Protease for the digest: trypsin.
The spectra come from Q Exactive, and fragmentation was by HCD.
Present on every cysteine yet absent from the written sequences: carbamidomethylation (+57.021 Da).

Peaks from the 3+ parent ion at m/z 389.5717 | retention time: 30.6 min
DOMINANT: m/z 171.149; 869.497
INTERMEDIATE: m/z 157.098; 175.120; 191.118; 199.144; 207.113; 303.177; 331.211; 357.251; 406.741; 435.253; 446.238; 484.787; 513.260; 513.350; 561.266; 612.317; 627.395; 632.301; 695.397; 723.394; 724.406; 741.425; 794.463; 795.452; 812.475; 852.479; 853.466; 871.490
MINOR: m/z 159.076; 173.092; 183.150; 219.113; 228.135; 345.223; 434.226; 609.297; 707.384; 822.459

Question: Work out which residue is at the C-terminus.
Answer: Lysine (K).

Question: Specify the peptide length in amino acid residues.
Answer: It has 11 residues.

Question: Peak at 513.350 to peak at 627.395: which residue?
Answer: Here the gap is 114.045, a match for asparagine (N) with its residue mass of 114.043.

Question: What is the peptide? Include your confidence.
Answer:
* VVVGANNRPLK (confidence 0.99)

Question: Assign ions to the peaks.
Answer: 357.251 is y3, 513.350 is y4, 627.395 is y5, 812.475 is y7, 406.741 is y7++, 869.497 is y8, 435.253 is y8++, 484.787 is y9++, 199.144 is b2, 724.406 is y6-NH3, 795.452 is y7-NH3, 171.149 is a2, 157.098 is int. VG, 228.135 is int. VGA

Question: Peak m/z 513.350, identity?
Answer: Ion y4 is the peak at m/z 513.350: the last 4 residues (RPLK), charge 1+.

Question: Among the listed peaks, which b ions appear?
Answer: b2.

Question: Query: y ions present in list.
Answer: y3, y4, y5, y7, y8 and y9.